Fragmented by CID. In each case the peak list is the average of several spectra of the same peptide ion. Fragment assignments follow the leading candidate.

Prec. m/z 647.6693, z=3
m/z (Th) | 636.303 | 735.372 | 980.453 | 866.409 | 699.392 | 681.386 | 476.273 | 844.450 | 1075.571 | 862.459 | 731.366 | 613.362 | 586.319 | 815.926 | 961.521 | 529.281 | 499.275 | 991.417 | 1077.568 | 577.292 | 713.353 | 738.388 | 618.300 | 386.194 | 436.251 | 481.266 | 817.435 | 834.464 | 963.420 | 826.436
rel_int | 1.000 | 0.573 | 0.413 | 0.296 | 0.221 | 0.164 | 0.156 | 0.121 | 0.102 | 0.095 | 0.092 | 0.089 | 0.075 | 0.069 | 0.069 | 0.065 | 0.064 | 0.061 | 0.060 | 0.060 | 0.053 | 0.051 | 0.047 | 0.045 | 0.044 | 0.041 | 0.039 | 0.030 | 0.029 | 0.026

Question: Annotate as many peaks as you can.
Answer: [(636.30, "y5"), (735.37, "y6"), (980.45, "y8"), (866.41, "y7"), (699.39, "b7"), (681.39, "b7-18"), (476.27, "y4"), (844.45, "b8-18"), (1075.57, "b10"), (862.46, "b8"), (961.52, "b9"), (499.28, "b5"), (618.30, "y5-18"), (386.19, "int(GQTV)"), (481.27, "b5-18"), (834.46, "a8"), (963.42, "y8-17")]

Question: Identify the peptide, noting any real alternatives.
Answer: IGQTVLSYVNMVC[Carbamidomethyl]STLR
Probability correct: 99%
Other contenders: none

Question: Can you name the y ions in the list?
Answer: y4, y5, y6, y7 and y8.

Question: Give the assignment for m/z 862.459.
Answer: That's b8 at m/z 862.459, in other words the first 8 residues (IGQTVLSY), charge 1+.

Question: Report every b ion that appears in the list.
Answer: b5, b7, b8, b9 and b10.